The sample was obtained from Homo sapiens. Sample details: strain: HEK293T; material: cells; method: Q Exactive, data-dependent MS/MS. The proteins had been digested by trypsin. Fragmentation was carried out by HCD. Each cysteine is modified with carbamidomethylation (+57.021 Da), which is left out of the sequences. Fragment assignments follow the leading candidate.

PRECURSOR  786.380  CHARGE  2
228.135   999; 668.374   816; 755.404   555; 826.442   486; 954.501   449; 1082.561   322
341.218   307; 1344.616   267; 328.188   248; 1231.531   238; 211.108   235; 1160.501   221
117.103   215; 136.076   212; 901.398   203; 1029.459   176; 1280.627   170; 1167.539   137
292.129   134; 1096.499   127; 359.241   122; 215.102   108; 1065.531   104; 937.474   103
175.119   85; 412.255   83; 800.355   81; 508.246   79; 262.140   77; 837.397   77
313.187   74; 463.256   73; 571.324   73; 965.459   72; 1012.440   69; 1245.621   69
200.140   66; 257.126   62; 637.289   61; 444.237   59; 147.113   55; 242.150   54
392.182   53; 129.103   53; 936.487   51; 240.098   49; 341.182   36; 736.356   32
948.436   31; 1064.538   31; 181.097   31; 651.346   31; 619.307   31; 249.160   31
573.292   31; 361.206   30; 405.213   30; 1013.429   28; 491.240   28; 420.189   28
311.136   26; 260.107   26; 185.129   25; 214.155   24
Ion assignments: 147.11: y1 +K | 262.14: y2 +D | 361.21: y3 +V | 508.25: y4 +M(ox) | 637.29: y5 +E | 800.36: y6 +Y | 901.40: y7 +T | 1029.46: y8 +Q | 1160.50: y9 +M | 1231.53: y10 +A | 1344.62: y11 +L | 228.14: b2 +VQ | 341.22: b3 +L | 412.26: b4 +A | 129.10: y1-18 | 573.29: y5-64 | 736.36: y6-64 | 837.40: y7-64 | 965.46: y8-64 | 1012.44: y8-17 | 1096.50: y9-64 | 1167.54: y10-64 | 1280.63: y11-64 | 211.11: b2-17 | 200.14: a2 | 313.19: int. QLA | 136.08: immonium Y
Likeliest peptide: VQLAMQTYEM(ox)VDK
Probability: 99%
Other contenders: none in contention
PTMs: oxidation on M10
Monoisotopic mass: 1570.7371 Da
Intensity explained: 47%
Order not fixed by the main ion series: V1-Q2